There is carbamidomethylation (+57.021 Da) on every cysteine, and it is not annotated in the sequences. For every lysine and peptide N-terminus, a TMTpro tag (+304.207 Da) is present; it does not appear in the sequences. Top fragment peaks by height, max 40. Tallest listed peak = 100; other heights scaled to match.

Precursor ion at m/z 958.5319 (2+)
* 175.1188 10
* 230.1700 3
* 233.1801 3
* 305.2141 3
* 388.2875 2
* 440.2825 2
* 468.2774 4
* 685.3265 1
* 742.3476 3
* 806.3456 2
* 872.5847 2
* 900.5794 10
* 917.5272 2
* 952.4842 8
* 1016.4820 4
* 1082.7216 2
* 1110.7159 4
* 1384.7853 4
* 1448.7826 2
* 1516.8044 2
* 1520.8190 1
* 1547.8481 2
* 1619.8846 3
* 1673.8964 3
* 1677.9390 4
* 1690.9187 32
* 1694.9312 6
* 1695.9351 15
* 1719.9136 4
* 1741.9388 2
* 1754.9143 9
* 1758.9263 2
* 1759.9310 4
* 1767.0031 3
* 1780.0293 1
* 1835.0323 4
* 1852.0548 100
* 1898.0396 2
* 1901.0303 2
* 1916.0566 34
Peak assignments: 175.1188 [y1] | 305.2141 [cleaved tag] | 440.2825 [a1] | 468.2774 [b1] | 685.3265 [y6-CH4SO] | 742.3476 [y7-CH4SO] | 806.3456 [y7] | 872.5847 [a2] | 900.5794 [b2] | 952.4842 [y9-CH4SO] | 1016.4820 [y9] | 1082.7216 [a4] | 1110.7159 [b4] | 1384.7853 [y10-CH4SO] | 1448.7826 [y10] | 1677.9390 [b10-CH4SO] | 1741.9388 [b10] | 1916.0566 [parent]
Suggested sequence: YKPIGPSQM(+15.99)DR (tentative); or YKPIGP(+15.99)SQMDR (doubtful)
Too few site-determining ions to place the modification firmly.
Measured neutral mass: 1915.049 Da

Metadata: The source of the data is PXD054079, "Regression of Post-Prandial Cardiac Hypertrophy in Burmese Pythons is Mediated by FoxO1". Organism: Python bivittatus. Experimental condition: material: heart ventricle tissue; mixed: pooled feeding timepoints (TMT multiplex). Protease for the digest: trypsin. The spectra were recorded on Q Exactive HF-X. Peaks come from MaxQuant's processed lists, in which most multiply charged fragments are given as 1+.